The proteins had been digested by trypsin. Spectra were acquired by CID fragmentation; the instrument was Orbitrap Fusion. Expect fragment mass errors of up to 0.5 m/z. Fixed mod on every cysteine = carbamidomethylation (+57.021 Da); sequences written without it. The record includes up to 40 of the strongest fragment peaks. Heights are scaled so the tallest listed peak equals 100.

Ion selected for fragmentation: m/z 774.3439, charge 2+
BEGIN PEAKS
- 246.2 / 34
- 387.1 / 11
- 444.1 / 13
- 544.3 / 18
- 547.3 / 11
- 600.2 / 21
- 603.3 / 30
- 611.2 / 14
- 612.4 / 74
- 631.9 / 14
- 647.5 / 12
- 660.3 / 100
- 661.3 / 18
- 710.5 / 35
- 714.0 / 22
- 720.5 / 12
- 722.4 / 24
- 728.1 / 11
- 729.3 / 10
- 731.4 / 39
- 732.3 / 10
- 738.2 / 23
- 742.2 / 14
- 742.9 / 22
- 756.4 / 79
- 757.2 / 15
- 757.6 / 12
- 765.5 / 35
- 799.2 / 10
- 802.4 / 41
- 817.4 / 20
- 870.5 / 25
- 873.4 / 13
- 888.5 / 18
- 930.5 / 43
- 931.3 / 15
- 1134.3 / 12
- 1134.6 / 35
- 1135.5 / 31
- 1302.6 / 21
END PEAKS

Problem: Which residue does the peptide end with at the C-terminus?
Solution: Arginine (R).

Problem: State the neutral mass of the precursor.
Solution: From (m/z − 1.00728) × 2 we get 1546.673 Da.

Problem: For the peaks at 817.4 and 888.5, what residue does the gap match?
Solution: The interval measures 71.1 and matches alanine (A), residue mass 71.0.

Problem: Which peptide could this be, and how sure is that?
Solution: VGEGAGM[Oxidation]GAAAGGGGADAR
Probability correct: 99%

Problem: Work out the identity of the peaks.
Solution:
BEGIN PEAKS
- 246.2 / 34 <y2>
- 387.1 / 11 <?>
- 444.1 / 13 <?>
- 544.3 / 18 <?>
- 547.3 / 11 <?>
- 600.2 / 21 <b7-H2O>
- 603.3 / 30 <y7>
- 611.2 / 14 <?>
- 612.4 / 74 <?>
- 631.9 / 14 <y16²⁺>
- 647.5 / 12 <?>
- 660.3 / 100 <y8>
- 661.3 / 18 <y8 M+1>
- 710.5 / 35 <?>
- 714.0 / 22 <?>
- 720.5 / 12 <?>
- 722.4 / 24 <?>
- 728.1 / 11 <?>
- 729.3 / 10 <?>
- 731.4 / 39 <y9>
- 732.3 / 10 <y9 M+1>
- 738.2 / 23 <?>
- 742.2 / 14 <?>
- 742.9 / 22 <?>
- 756.4 / 79 <?>
- 757.2 / 15 <?>
- 757.6 / 12 <?>
- 765.5 / 35 <precursor-H2O²⁺>
- 799.2 / 10 <?>
- 802.4 / 41 <y10>
- 817.4 / 20 <b10>
- 870.5 / 25 <b11-H2O>
- 873.4 / 13 <y11>
- 888.5 / 18 <b11>
- 930.5 / 43 <y12>
- 931.3 / 15 <?>
- 1134.3 / 12 <?>
- 1134.6 / 35 <y14>
- 1135.5 / 31 <y14 M+1>
- 1302.6 / 21 <b17>
END PEAKS

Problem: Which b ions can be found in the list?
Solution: b10, b11 and b17.